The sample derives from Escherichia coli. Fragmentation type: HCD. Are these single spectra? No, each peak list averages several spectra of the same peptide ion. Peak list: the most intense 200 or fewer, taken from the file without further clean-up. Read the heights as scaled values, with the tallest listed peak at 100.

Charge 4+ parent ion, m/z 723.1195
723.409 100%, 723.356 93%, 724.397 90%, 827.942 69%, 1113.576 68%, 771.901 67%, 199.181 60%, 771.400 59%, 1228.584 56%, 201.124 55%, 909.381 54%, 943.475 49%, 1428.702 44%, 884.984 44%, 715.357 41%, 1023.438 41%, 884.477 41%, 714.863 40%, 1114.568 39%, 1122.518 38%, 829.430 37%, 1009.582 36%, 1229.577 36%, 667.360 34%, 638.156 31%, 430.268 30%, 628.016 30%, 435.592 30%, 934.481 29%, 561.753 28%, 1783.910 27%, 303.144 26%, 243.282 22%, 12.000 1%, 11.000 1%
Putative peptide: YRDMGTGQNVLLITVDGLNYSRFEK
ID confidence: 0.90
Modified residues: none
Calculated monoisotopic mass: 2888.4491 Da
Protein: Inner membrane protein YejM (yejM, P0AD27)
Location: 253-277
Protein's organism: Escherichia coli
Residues whose order the peaks leave open: Y1-Q8, T14-V15, G17-L18, Y20-K25
Fragment matches: y14^2 at 827.942; y9 at 1113.576; y13^2 isotope at 771.901; y13^2 at 771.400; y10 at 1228.584; int(TV) at 201.124; b8 at 909.381; y7 at 943.475; y12 at 1428.702; y15^2 isotope at 884.984; y12^2 isotope at 715.357; b9 at 1023.438; y15^2 at 884.477; y12^2 at 714.863; y9 isotope at 1114.568; b10 at 1122.518; y6 at 829.430; y10 isotope at 1229.577; b10^2 at 561.753; b2-17 at 303.144